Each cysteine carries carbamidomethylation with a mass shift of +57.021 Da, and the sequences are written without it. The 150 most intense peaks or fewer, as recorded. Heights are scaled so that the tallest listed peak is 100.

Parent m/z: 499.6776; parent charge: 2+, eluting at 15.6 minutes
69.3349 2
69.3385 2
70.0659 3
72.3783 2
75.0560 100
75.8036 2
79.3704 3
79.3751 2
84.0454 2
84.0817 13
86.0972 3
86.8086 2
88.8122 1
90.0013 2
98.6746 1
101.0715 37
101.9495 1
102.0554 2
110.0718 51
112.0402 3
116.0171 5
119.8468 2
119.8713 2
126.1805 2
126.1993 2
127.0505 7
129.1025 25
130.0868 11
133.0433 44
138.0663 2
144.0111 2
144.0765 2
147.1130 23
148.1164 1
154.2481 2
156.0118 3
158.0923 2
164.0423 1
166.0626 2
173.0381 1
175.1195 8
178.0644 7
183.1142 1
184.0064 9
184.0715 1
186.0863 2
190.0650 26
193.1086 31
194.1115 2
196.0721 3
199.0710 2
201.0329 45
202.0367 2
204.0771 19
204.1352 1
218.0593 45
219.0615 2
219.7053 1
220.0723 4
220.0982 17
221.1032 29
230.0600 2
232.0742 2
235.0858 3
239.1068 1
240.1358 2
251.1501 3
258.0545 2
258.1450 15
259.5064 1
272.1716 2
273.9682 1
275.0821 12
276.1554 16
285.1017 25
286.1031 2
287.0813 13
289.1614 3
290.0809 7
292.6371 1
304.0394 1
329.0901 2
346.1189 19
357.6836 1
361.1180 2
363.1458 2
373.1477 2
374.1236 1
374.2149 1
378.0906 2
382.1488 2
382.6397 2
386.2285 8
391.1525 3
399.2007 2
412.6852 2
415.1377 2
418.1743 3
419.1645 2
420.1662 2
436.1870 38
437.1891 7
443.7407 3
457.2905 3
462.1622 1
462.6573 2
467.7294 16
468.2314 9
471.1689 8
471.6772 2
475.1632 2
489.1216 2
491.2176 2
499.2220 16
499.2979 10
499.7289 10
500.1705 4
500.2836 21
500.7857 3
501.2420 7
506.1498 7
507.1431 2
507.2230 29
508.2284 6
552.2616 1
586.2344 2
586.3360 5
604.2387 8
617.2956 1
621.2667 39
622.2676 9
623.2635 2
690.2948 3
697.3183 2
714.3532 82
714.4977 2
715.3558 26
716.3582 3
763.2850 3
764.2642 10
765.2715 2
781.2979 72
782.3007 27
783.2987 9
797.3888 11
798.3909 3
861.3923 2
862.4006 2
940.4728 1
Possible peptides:
  GCCNACEK	0.99
Modified residues: only the fixed ones
Precursor mass error: -0.9 ppm
Bond coverage: 7 of 7
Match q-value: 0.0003
Identified fragments: 147.1130 (y1), 276.1554 (y2), 436.1870 (y3), 507.2230 (y4), 621.2667 (y5), 781.2979 (y6), 391.1525 (y6^2), 471.1689 (y7^2), 218.0593 (b2), 378.0906 (b3), 129.1025 (y1-18), 130.0868 (y1-17), 258.1450 (y2-18), 418.1743 (y3-18), 419.1645 (y3-17), 604.2387 (y5-17), 763.2850 (y6-18), 764.2642 (y6-17), 382.1488 (y6-18^2), 382.6397 (y6-17^2), 462.1622 (y7-18^2), 462.6573 (y7-17^2), 190.0650 (a2), 346.1189 (int CNA), 361.1180 (int ACE), 475.1632 (int NACE), 506.1498 (int CCNA), 84.0454 (imm. E-18), 84.0817 (imm. K-17), 102.0554 (imm. E), 133.0433 (imm. C(cam)), 148.1164 (y1 iso1), 219.0615 (b2 iso1), 437.1891 (y3 iso1), 508.2284 (y4 iso1), 622.2676 (y5 iso1), 765.2715 (y6-17 iso1), 782.3007 (y6 iso1), 783.2987 (y6 iso2)

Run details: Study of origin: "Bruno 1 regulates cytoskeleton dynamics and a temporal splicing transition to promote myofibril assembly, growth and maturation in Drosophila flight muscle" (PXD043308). The sample was taken from Drosophila melanogaster. Conditions of this sample: material: flight muscle. The peptides come from proteins digested with trypsin. The instrument was Q Exactive HF, and the fragmentation method was HCD.